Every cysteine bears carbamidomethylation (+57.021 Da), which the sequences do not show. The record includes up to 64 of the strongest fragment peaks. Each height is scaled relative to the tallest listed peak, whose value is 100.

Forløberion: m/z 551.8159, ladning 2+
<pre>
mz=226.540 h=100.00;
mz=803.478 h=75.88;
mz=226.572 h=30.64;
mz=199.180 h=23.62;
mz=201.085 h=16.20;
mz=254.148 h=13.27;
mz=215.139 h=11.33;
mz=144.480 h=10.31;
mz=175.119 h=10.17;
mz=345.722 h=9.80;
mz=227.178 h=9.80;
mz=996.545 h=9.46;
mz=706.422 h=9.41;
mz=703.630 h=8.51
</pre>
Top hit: (+42.01)-ASVPYAALIR
Confidence: high, 90%
Mods: acetylation on the N-terminus; Molecular formula: C51H83N13O14; Error: -0.9 ppm; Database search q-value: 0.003; Source protein: DUF1295-domain-containing protein (FOMPIDRAFT_73734, S8FH14)
Assignments: 175.119 = y1, 201.085 = b2, 706.422 = y6, 803.478 = y7

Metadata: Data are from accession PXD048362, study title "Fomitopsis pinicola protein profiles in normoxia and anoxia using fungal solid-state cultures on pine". Sample origin: Fomitopsis pinicola. Shotgun proteomics compared the brown-rot fungus Fomitopsis pinicola grown in solid-state culture on pine wood under normoxia (air) and anoxia (nitrogen). The aim was to characterise the molecular changes, including wood-degrading enzymes, induced by each atmosphere. Protein cleavage by trypsin. Mass spectrometer used: Orbitrap Exploris 480.